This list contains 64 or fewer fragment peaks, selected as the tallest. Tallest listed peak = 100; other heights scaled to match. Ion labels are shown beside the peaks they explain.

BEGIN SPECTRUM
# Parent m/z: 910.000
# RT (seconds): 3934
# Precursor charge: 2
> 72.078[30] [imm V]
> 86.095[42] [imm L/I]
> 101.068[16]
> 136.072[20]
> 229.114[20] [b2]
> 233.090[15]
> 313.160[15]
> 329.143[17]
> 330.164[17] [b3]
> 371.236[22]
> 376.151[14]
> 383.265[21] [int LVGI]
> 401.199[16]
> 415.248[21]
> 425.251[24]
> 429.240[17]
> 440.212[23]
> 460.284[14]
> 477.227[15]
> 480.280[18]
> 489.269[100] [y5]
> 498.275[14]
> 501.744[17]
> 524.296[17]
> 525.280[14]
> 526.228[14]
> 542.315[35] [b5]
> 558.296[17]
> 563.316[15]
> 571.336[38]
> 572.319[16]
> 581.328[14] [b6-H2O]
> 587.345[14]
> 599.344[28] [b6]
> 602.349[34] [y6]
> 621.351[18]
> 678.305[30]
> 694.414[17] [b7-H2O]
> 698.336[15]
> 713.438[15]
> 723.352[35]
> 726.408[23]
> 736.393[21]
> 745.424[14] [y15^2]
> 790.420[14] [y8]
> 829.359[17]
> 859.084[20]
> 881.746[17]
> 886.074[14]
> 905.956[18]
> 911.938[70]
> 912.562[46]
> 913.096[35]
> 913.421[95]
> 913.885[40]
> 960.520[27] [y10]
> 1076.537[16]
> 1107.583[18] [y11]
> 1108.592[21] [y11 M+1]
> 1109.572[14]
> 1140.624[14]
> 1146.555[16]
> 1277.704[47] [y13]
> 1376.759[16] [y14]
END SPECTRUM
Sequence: LDTLVGIFGIGMLPTGSK
Assignment confidence: almost certain
Lower-ranked matches: n/a
Modifications: none
Share of listed intensity explained: 33%
Source protein: Glycine--tRNA ligase beta subunit (glyS, Q88RR9)
Protein positions: 453-470
Residues the ladder does not order: L1-D2, G9-I10, G11-M12, P14-K18

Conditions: Material from Pseudomonas putida KT2440 was analysed. Recorded for this sample: strain: KT2440; material: cell pellet; time: 10 hours. The proteins underwent trypsin digestion. The spectra were recorded on 6550 iFunnel Q-TOF LC/MS.